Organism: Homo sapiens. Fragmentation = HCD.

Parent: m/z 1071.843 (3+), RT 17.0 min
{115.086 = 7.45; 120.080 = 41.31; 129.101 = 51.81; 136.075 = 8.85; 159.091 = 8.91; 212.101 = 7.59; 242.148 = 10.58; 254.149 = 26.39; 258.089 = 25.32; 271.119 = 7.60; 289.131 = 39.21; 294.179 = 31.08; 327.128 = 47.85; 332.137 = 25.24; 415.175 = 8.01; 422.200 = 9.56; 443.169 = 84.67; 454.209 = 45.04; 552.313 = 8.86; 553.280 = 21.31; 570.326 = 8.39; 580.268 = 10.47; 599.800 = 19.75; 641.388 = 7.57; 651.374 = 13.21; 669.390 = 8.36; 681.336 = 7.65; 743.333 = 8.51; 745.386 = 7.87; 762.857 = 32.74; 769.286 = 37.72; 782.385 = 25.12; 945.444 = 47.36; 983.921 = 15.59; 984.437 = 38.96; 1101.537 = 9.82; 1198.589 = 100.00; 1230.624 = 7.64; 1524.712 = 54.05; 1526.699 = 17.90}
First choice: GTLQGLVSWGTFPC(+57.02)GQPNDPGVYTQVC(+57.02)KF
Assignment confidence: probable
Theoretical neutral mass: 3212.5059 Da
Bond coverage: 11 of 28
Measured neutral mass: 3212.507 Da
Residues whose order the peaks leave open: G1-L6, S8-Q16, P17-D19, G21-V22, K28-F29
Annotation:
{115.086 = 7.45 ?; 120.080 = 41.31 Imm-F; 129.101 = 51.81 ?; 136.075 = 8.85 Imm-Y; 159.091 = 8.91 Imm-W; 212.101 = 7.59 internal PN; 242.148 = 10.58 internal LQ; 254.149 = 26.39 b(3)-H2O; 258.089 = 25.32 internal PC(+57.02); 271.119 = 7.60 ?; 289.131 = 39.21 internal C(+57.02)K; 294.179 = 31.08 y(2); 327.128 = 47.85 internal PND; 332.137 = 25.24 ?; 415.175 = 8.01 ?; 422.200 = 9.56 ?; 443.169 = 84.67 internal PC(+57.02)GQ; 454.209 = 45.04 y(3); 552.313 = 8.86 b(6)-H2O; 553.280 = 21.31 y(4); 570.326 = 8.39 b(6); 580.268 = 10.47 internal PNDPGV; 599.800 = 19.75 y(10)²⁺; 641.388 = 7.57 ?; 651.374 = 13.21 b(7)-H2O; 669.390 = 8.36 b(7); 681.336 = 7.65 y(5); 743.333 = 8.51 ?; 745.386 = 7.87 ?; 762.857 = 32.74 y(13)²⁺; 769.286 = 37.72 ?; 782.385 = 25.12 y(6); 945.444 = 47.36 y(7); 983.921 = 15.59 ?; 984.437 = 38.96 ?; 1101.537 = 9.82 y(9); 1198.589 = 100.00 y(10); 1230.624 = 7.64 b(12)-NH3; 1524.712 = 54.05 y(13); 1526.699 = 17.90 ?}